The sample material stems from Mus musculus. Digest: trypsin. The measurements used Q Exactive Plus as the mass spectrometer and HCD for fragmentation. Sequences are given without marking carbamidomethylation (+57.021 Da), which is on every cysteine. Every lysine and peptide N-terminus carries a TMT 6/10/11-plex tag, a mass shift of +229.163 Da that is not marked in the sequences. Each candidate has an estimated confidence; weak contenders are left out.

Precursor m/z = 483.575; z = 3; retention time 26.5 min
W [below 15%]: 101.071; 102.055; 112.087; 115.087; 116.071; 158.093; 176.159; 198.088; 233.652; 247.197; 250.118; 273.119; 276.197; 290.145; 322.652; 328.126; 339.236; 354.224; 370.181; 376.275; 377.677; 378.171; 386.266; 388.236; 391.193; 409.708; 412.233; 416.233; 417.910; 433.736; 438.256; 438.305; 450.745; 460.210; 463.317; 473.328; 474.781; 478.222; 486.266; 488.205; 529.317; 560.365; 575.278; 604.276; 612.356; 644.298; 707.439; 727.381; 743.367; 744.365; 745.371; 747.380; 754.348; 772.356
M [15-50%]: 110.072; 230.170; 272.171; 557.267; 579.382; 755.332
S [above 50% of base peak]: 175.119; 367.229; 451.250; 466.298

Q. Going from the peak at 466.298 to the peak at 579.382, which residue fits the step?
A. The spacing comes out at 113.084. That corresponds to leucine or isoleucine (L/I), residue mass 113.084.

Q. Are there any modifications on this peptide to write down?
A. Yes, report phosphorylation on S5.

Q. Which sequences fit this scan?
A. HVIQS[Phospho]PSTDR - 0.95; HVIQSPS[Phospho]TDR - 0.05

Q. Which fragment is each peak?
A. y(1) (175.12), y(2) (290.15), y(3) (391.19), y(4) (478.22), y(5) (575.28), b(1) (367.23), b(2) (466.30), b(2) 2+ (233.65), b(3) (579.38), b(4) (707.44), b(4) 2+ (354.22), y(1)-NH3 (158.09), y(2)-NH3 (273.12), y(4)-H2O (460.21), y(5)-H2O (557.27), y(6)-H3PO4 (644.30), y(6)-H3PO4 2+ (322.65), y(7)-H3PO4 (772.36), a(1) (339.24), a(2) (438.31), immonium Q (101.07), immonium H (110.07), immonium R-NH3 (112.09), cleaved tag (230.17)

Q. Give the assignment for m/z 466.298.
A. m/z 466.298 is identified as b(2), representing the first 2 residues (HV), charge 1+.

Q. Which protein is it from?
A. S phase cyclin A-associated protein in the ER (Scaper, F8VQ70), residues 180 to 189.